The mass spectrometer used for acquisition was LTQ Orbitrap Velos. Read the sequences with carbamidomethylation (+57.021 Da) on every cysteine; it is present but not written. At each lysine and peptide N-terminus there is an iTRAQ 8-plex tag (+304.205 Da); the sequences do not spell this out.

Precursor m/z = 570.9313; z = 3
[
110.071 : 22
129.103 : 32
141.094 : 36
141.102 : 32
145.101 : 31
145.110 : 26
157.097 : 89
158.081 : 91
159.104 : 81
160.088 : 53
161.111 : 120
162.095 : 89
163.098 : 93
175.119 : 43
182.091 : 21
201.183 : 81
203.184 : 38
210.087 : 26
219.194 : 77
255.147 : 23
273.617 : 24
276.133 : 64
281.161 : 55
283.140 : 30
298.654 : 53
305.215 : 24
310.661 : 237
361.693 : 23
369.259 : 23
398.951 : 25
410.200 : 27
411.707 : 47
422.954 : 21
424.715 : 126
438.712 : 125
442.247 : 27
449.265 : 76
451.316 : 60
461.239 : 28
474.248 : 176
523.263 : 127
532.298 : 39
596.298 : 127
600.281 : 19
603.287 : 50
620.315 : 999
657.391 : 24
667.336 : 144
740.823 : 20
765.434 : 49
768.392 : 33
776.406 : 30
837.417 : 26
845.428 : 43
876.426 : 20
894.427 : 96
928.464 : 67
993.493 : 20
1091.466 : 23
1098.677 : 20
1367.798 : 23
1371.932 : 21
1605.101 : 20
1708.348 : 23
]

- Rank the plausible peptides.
  SGM[+15.9949]ATS[+79.9663]GVPANYR
Certainty: 98%

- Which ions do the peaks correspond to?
  175.12 -> y1, 523.26 -> y4, 620.32 -> y5, 310.66 -> y5^2, 776.41 -> y7, 449.27 -> b2, 596.30 -> b3, 667.34 -> b4, 768.39 -> b5, 1091.47 -> b8, 603.29 -> y5-17, 845.43 -> y8-98, 532.30 -> b3-64, 837.42 -> b6-98, 894.43 -> b7-98, 993.49 -> b8-98, 129.10 -> int. GV-28, 157.10 -> int. GV, 283.14 -> int. PAN, 305.22 -> cleaved tag